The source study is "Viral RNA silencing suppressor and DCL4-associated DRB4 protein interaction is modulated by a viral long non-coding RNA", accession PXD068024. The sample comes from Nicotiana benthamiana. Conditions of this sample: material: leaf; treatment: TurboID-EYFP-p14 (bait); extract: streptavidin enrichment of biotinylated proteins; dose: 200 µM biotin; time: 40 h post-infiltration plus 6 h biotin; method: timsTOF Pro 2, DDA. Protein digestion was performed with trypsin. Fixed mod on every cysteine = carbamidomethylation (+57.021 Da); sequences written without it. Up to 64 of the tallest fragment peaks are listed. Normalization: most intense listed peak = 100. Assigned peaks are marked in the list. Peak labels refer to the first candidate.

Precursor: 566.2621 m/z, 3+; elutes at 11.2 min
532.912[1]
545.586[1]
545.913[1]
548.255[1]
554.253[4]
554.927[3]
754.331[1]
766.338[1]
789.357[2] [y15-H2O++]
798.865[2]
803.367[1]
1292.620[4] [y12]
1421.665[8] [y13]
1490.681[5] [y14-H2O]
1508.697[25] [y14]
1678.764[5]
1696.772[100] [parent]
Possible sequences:
1. TSSESDVSVHSTFASR [weak]
Neutral mass: 1695.764 Da